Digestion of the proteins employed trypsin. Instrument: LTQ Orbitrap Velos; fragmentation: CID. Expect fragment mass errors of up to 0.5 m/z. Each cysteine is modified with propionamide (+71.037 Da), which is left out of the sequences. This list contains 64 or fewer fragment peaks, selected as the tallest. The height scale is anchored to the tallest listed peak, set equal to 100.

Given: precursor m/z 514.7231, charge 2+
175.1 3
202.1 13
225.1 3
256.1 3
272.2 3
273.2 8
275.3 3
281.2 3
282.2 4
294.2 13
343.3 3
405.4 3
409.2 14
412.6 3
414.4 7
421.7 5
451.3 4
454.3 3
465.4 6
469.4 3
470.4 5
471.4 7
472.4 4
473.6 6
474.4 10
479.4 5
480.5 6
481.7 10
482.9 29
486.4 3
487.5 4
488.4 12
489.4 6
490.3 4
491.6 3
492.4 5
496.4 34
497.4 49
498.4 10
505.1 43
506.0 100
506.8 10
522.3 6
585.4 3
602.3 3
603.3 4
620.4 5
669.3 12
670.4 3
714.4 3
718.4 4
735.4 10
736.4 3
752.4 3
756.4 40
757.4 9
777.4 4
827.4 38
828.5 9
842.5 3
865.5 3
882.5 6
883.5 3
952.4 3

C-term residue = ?
K, that is, lysine.

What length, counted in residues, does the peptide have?
Residue count: 9.

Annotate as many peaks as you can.
prec-H2O++ 506.0
y6 756.4
y7 827.4
y3 409.2
b2 202.1
y2 294.2
y5 669.3
b7 735.4
y6 isotope 757.4
y7 isotope 828.5
b3 273.2
y4 522.3
b8 882.5
b6 620.4
b6-NH3 603.3
b7-NH3 718.4
b7 isotope 736.4
y5 isotope 670.4
b6-H2O 602.3
b8 isotope 883.5
b8-NH3 865.5
b3-NH3 256.1

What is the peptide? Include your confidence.
SNASM(ox)LDM(ox)K - high

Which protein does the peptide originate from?
Probable cytosol aminopeptidase (pepA, Q18BF9), residues 266 to 274.

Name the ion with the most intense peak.
Ion prec-H2O++ is the peak at m/z 506.0: the whole peptide after loss of water.